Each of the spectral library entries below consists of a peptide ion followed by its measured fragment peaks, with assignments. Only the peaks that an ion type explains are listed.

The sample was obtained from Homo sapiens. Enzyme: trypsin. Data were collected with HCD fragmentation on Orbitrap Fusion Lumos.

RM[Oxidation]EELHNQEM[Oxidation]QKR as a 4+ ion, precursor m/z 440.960
- 101.072 | 11 <Q immonium>
- 102.056 | 38 <E immonium>
- 104.054 | 5 <M immonium>
- 110.072 | 100 <H immonium>
- 112.087 | 7 <R-NH3 immonium>
- 157.108 | 2 <y1-H2O>
- 158.093 | 1 <y1-NH3>
- 175.120 | 23 <y1>
- 223.156 | 2 <internal LH-CO>
- 243.109 | 3 <internal NQ>
- 251.151 | 3 <internal LH>
- 252.110 | 2 <internal HN>
- 257.659 | 5 <y4-CH4SO^2+>
- 289.657 | 2 <y4^2+>
- 303.213 | 12 <y2>
- 304.145 | 2 <b2>
- 362.843 | 6 <y8^3+>
- 400.537 | 2 <y9^3+>
- 406.691 | 2 <b6^2+>
- 414.247 | 2 <y3-NH3>
- 424.962 | 22 <precursor-CH4SO^4+>
- 425.212 | 21 <precursor-CH4SO^4+ 13C>
- 431.274 | 14 <y3>
- 433.187 | 8 <b3>
- 443.231 | 7 <y7-CH4SO^2+>
- 463.709 | 2 <b7^2+>
- 466.720 | 2 <y7-NH3^2+>
- 475.231 | 8 <y7^2+>
- 498.231 | 21 <b4-CH4SO>
- 511.762 | 6 <y8-CH4SO^2+>
- 512.262 | 7 <y8-CH4SO^2+ 13C>
- 527.742 | 6 <b8^2+>
- 534.236 | 2 <a4>
- 543.758 | 5 <y8^2+>
- 562.231 | 19 <b4>
- 578.304 | 2 <y4>
- 592.265 | 2 <b9^2+>
- 611.319 | 13 <b5-CH4SO>
- 643.352 | 3 <y5-CH4SO>
- 647.320 | 2 <a5>
- 675.316 | 11 <b5>
- 707.353 | 2 <y5>
Assignment confidence: 0.99